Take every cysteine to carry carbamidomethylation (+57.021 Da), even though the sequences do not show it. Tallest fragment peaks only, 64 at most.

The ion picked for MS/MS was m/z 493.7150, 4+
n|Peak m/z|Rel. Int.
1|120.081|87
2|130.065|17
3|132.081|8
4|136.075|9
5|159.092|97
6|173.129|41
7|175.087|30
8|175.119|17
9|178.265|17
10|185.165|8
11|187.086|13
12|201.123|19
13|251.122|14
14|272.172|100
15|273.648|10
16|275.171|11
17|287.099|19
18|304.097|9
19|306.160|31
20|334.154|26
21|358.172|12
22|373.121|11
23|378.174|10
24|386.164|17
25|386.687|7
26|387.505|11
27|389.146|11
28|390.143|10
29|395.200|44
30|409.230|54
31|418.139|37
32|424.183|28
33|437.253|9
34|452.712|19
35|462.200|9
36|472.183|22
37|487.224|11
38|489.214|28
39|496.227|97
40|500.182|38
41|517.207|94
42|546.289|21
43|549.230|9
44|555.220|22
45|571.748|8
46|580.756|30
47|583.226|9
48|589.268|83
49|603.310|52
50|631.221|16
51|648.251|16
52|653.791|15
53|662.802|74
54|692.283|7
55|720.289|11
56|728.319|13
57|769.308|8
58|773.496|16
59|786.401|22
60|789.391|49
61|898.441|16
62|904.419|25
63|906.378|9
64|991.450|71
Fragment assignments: {"272.17": "y2", "159.09": "immonium W", "496.23": "y8++", "517.21": "b5", "120.08": "immonium F", "589.27": "y9++", "662.80": "y10++", "991.45": "y8", "409.23": "y3", "603.31": "y5", "789.39": "y6", "395.20": "y6++", "500.18": "b5-NH3", "418.14": "b4", "306.16": "internal FW-CO", "580.76": "y9-NH3++", "489.21": "precursor-H2O++++", "334.15": "internal FW", "904.42": "y7", "546.29": "y4", "287.10": "internal GDN", "452.71": "y7++", "386.16": "internal GDNV", "175.12": "y1", "648.25": "b6", "631.22": "b6-NH3", "653.79": "y10-H2O++", "728.32": "y11++", "389.15": "internal WSD", "487.22": "y8-H2O++", "273.65": "y4++", "390.14": "a4", "304.10": "b3", "386.69": "y6-NH3++"}
Assignment: MGDNVMFWSDWGHHPR
Match confidence: 99%
Mods: none
Molecular formula: C88H118N26O23S2
Precursor error: +0.2 ppm
Backbone bonds with an ion: 13 of 15
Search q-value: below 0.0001
Protein: Low-density lipoprotein receptor-related protein 2 (Lrp2, A2ARV4)
Protein positions: 1564-1579
Protein's organism: Mus musculus
Precursor neutral mass: 1970.831 Da

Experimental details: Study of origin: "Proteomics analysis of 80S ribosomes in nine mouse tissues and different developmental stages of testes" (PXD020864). The sample was sourced from Mus musculus. Recorded for this sample: material: kidney; time: adult; extract: 80S ribosome (monosome) proteins. Enzymatic digestion was performed using trypsin. Instrument = Orbitrap Fusion Lumos; fragmentation = HCD.